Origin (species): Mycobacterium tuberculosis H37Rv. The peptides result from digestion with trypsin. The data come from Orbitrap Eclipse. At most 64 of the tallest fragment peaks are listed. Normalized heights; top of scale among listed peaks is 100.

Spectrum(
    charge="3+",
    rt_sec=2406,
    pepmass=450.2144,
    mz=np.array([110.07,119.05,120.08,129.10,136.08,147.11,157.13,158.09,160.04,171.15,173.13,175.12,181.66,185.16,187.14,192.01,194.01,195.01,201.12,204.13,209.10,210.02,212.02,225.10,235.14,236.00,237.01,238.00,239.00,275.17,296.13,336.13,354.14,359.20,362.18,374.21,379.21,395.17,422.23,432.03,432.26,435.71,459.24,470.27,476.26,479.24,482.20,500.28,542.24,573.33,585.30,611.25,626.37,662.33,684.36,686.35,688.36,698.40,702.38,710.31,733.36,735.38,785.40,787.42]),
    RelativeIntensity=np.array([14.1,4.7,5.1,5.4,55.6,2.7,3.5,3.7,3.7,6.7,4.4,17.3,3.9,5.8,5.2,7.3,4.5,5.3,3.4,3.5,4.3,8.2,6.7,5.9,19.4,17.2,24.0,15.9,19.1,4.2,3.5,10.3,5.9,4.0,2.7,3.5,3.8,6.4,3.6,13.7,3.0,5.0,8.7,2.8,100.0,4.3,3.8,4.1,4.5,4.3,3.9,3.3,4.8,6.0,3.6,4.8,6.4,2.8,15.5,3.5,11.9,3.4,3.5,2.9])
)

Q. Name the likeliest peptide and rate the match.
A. {"YVESHAADPGFR": "99%"}

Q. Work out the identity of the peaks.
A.
ion	m/z
immonium H	110.07
immonium F	120.08
immonium Y	136.08
y1-NH3	158.09
y1	175.12
int(HA)	209.10
int(SH)	225.10
a2	235.14
int(SHA)	296.13
int(ESH-H2O)	336.13
int(ESH)	354.14
y3-NH3	362.18
y3	379.21
int(HAAD)	395.17
y8(2+)	435.71
y4-NH3	459.24
y4	476.26
y9(2+)	479.24
y6	662.33
y7	733.36